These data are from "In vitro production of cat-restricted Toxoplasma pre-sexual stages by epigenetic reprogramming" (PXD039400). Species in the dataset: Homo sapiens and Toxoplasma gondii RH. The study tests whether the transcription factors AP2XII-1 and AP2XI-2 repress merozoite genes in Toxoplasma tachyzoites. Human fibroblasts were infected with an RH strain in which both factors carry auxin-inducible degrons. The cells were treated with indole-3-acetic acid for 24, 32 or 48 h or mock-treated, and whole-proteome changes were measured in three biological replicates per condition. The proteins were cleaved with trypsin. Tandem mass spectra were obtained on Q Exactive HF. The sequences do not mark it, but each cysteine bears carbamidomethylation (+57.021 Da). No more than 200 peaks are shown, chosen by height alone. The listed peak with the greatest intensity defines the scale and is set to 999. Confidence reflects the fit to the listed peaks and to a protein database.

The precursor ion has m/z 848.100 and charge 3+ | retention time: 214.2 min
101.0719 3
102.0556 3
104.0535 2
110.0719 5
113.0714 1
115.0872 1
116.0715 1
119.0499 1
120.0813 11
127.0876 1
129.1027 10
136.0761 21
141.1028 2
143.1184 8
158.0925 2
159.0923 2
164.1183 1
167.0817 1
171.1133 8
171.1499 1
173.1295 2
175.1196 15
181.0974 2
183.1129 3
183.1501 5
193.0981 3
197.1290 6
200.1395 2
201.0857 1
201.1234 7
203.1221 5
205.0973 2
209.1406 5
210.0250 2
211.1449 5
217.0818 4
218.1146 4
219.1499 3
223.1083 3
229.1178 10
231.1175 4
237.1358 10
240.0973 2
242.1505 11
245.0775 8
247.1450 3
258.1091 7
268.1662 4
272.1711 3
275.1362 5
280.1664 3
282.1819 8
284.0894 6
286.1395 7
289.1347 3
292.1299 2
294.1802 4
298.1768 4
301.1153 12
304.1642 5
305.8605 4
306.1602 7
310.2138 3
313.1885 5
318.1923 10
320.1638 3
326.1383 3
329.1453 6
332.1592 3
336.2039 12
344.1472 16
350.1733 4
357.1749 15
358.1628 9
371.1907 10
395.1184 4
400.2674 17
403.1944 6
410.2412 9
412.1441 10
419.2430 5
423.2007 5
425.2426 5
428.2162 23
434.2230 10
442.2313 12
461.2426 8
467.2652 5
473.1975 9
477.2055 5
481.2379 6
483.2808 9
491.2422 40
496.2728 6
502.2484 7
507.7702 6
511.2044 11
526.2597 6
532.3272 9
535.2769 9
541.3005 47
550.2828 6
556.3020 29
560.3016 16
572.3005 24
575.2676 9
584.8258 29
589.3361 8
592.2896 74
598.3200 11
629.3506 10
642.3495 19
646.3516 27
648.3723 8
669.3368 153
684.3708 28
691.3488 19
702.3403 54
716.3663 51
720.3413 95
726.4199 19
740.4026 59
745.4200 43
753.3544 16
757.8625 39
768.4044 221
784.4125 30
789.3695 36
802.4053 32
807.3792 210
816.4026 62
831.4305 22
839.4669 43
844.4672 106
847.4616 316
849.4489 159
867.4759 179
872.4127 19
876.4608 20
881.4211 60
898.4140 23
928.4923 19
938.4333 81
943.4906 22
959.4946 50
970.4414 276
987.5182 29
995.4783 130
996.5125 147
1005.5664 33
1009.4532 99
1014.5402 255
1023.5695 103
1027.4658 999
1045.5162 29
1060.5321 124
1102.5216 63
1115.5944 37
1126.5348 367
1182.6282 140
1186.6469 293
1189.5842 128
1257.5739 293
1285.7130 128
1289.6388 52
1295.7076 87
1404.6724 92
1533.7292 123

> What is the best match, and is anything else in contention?
AVADALGKPLSYVMVGYSQTGQMR (high)

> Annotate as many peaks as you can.
101.07 imm Q | 104.05 imm M | 136.08 imm Y | 143.12 a2 | 158.09 y1-NH3 | 171.11 b2 | 173.13 internal LS-CO | 175.12 y1 | 183.11 internal LS-H2O | 183.15 internal PL-CO | 201.12 internal LS | 203.12 internal VM-CO | 211.14 internal PL | 231.12 internal VM | 242.15 b3 | 258.11 internal ADA | 280.17 internal PLS-H2O | 286.14 internal VAD | 289.13 y2-NH3 | 298.18 internal PLS | 306.16 y2 | 320.16 internal VGY | 332.16 internal SYV-H2O | 350.17 internal SYV | 357.17 b4 | 371.19 internal ADAL | 428.22 b5 | 434.22 y3 | 461.24 internal PLSY | 477.21 y8-NH3^2 | 491.24 y4 | 541.30 b6 | 575.27 y5-NH3 | 584.83 b12-H2O^2 | 592.29 y5 | 598.32 b7 | 691.35 internal PLSYVM | 702.34 y6-H2O | 720.34 y6 | 726.42 b8 | 789.37 y7-H2O | 807.38 y7 | 970.44 y8 | 1005.57 b11-H2O | 1009.45 y9-H2O | 1027.47 y9 | 1126.53 y10 | 1186.65 b12 | 1257.57 y11 | 1285.71 b13
Probably co-isolated: HVVFGEVVEGQDVLDEVEDVETDKSNDRPK, 4+, precursor 846.66. Ions: 237.14 b2 | 336.20 b3 | 400.27 y3 | 669.34 b6 | 716.37 y6 | 768.40 b7 | 844.47 y7 | 867.48 b8 | 959.49 y8 | 996.51 b9 | 1189.58 y10